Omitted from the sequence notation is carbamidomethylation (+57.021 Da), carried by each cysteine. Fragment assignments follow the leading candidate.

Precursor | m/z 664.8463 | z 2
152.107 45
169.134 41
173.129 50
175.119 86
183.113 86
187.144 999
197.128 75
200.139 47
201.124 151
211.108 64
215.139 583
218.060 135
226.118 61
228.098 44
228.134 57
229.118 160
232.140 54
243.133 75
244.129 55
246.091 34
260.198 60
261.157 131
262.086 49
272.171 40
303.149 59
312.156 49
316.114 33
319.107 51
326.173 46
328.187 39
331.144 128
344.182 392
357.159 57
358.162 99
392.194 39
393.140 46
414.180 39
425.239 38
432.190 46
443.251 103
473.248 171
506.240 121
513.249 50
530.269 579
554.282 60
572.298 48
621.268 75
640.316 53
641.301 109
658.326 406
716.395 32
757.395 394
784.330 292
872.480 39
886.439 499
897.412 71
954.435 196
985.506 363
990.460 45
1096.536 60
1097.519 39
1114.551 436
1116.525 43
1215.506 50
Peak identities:
| m/z | ion |
|---|---|
| 175.119 | y1 |
| 187.144 | a2 |
| 197.128 | b2-18 |
| 200.139 | internal-VQ-28 |
| 201.124 | internal-EV-28 |
| 211.108 | internal-EV-18 |
| 215.139 | b2 |
| 228.134 | internal-VQ |
| 229.118 | internal-EV |
| 232.140 | y2 |
| 243.133 | internal-IE |
| 326.173 | b3-18 |
| 328.187 | internal-VEV |
| 344.182 | b3 |
| 358.162 | internal-EVE |
| 425.239 | b4-18 |
| 443.251 | b4 |
| 473.248 | y5 |
| 530.269 | y6 |
| 554.282 | b5-18 |
| 572.298 | b5 |
| 640.316 | y7-18 |
| 641.301 | y7-17 |
| 658.326 | y7 |
| 757.395 | y8 |
| 886.439 | y9 |
| 985.506 | y10 |
| 1096.536 | y11-18 |
| 1097.519 | y11-17 |
| 1114.551 | y11 |
Top hit: TIEVEVQGPGSGR
P(correct): 50%
Also possible: TLEVEVQGPGSGR [50%]
Mass alone cannot separate the I and L versions.

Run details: Cleavage enzyme: trypsin. Instrument | Q Exactive.